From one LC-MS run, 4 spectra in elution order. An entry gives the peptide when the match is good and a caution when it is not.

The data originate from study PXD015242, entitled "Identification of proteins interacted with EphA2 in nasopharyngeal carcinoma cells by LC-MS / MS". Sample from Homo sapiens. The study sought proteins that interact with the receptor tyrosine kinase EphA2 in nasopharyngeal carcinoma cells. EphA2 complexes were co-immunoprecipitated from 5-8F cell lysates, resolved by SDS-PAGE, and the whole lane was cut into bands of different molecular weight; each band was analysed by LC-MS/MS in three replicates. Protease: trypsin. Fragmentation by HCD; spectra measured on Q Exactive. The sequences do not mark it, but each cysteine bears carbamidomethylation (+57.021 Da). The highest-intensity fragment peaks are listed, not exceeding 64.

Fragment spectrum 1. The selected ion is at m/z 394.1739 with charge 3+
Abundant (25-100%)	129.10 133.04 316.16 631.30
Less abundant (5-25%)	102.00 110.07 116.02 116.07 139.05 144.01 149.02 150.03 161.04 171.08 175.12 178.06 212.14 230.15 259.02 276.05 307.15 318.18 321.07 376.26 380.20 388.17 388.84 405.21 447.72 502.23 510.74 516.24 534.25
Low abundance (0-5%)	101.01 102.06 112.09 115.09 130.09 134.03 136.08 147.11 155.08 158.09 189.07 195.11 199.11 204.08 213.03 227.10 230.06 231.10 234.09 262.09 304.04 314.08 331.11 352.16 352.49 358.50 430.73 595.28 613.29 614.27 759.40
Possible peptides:
1. CCTKPESE(+14.02)R | 0.90
Elemental formula: C45H77N15O18S2 | Error: -1.2 ppm | Backbone bonds with an ion: 8 of 8
Assignments:
631.30 y5
133.04 a1
316.16 y5(2+)
405.21 y3
534.25 y4
175.12 y1
510.74 y8(2+)
380.20 y6(2+)
230.15 internal TK
516.24 y4-H2O
388.17 p-H2O(3+)
502.23 y8-NH3(2+)
321.07 b2
307.15 y5-H2O(2+)
212.14 internal TK-H2O
318.18 y2
102.06 immonium E
234.09 internal CT-CO
759.40 y6
262.09 internal CT
199.11 internal PE-CO
227.10 internal PE
614.27 y5-NH3
158.09 y1-NH3
613.29 y5-H2O
430.73 y7(2+)
112.09 immonium R-NH3
231.10 internal SE(+14.02)

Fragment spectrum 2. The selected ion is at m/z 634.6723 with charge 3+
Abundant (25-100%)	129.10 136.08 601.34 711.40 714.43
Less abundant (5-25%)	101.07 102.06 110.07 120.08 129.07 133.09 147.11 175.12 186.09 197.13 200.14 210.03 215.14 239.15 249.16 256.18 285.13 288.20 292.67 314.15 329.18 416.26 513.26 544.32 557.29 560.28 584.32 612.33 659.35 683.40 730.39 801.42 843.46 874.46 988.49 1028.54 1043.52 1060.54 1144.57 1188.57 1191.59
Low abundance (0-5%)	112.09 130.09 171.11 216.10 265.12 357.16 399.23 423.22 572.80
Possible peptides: none found

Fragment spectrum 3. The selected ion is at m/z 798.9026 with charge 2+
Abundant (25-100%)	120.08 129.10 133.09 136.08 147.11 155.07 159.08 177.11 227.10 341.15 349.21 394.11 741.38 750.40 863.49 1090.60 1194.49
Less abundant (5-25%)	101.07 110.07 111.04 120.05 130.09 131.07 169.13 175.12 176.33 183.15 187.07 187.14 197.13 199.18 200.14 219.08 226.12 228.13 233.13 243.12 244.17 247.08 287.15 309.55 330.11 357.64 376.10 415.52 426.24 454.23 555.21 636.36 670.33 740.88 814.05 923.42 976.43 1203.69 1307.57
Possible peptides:
1. DMM(+15.99)LNIINSSITTK | 0.95
Elemental formula: C66H117N17O24S2 | Error: +0.5 ppm | Backbone bonds with an ion: 9 of 13 | Termini: one end was not made by the enzyme
Assignments:
394.11 b3
863.49 y8
129.10 y1-H2O
750.40 y7
349.21 y3
147.11 y1
741.38 y13(2+)
1090.60 y10
219.08 a2
1203.69 y11
130.09 y1-NH3
330.11 b3-CH4SO
247.08 b2
376.10 b3-H2O
636.36 y6

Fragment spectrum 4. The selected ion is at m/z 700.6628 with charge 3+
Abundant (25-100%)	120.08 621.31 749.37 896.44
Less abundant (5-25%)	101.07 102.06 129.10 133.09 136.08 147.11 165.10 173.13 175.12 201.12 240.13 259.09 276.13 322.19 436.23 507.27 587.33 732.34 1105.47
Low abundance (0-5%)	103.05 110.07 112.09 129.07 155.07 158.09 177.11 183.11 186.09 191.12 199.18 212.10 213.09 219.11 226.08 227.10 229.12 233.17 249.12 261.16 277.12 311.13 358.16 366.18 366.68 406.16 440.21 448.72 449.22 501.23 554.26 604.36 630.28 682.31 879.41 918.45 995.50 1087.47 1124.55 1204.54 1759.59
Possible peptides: unassigned